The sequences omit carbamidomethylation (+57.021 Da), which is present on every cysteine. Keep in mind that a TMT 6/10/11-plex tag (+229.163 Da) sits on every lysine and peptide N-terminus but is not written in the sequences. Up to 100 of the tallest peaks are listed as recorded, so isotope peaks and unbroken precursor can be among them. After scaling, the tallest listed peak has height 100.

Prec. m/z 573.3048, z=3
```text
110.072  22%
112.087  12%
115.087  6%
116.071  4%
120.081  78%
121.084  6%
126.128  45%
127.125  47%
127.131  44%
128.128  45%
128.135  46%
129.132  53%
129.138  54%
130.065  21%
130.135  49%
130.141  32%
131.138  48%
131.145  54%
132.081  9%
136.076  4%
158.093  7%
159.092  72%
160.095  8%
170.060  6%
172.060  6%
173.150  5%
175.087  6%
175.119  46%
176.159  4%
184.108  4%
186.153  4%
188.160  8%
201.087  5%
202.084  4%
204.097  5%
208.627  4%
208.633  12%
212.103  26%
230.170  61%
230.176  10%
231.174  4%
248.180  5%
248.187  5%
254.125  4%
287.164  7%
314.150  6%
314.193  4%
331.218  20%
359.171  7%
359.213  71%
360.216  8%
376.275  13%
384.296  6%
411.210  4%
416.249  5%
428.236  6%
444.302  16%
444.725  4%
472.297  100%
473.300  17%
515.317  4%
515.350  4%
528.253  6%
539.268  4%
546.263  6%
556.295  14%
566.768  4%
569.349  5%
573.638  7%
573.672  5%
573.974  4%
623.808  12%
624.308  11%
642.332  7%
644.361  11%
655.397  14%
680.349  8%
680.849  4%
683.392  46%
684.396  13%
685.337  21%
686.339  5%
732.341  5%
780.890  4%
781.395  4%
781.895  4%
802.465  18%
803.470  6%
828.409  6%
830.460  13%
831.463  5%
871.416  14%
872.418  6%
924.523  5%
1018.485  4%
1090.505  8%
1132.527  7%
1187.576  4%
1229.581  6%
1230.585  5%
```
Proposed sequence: ELPNFWEQNRR
How sure: 0.99
Error: +1.6 ppm | Explained intensity: 83% | Bonds covered: 8 of 10 | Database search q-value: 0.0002 | Source protein: Carboxypeptidase D (CPD, O75976) | Position in protein: 773-783
Labelled peaks: 472.297 (b2), 120.081 (imm(F)), 159.092 (imm(W)), 359.213 (b1), 230.170 (whole tag), 129.138 (tag reporter), 131.145 (tag reporter), 129.132 (tag reporter), 130.135 (tag reporter), 131.138 (tag reporter), 127.125 (tag reporter), 683.392 (b4), 175.119 (y1), 128.135 (tag reporter), 126.128 (tag reporter), 128.128 (tag reporter), 127.131 (tag reporter), 130.141 (tag reporter), 212.103 (internal PN), 685.337 (y5-NH3), 331.218 (y2), 802.465 (a5), 473.300 (b2+i), 444.302 (a2), 655.397 (a4), 871.416 (y6-NH3), 556.295 (y4-NH3), 830.460 (b5), 684.396 (b4+i), 112.087 (imm(R-NH3)), 623.808 (y9^2), 624.308 (y9^2+i), 680.349 (y10^2), 360.216 (b1+i), 160.095 (imm(W)+i), 158.093 (y1-NH3), 1132.527 (y8-NH3), 287.164 (y4^2), 359.171 (internal PNF), 1229.581 (y9-NH3), 121.084 (imm(F)+i), 803.470 (a5+i), 428.236 (y3-NH3), 872.418 (y6-NH3+i), 528.253 (internal EQNR), 831.463 (b5+i), 686.339 (y5-NH3+i), 569.349 (b3), 1230.585 (y9-NH3+i), 566.768 (y8-NH3^2), 1018.485 (y7-NH3), 680.849 (y10^2+i), 231.174 (whole tag+i), 184.108 (internal PN-CO), 444.725 (y6^2), 314.193 (y2-NH3)

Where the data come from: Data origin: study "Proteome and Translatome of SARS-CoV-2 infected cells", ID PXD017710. Species sampled: Homo sapiens. Conditions of this sample: run type: fraction series; material: cells; fraction: 6. Protein digestion was performed with trypsin. Spectra from Q Exactive HF, fragmentation method HCD.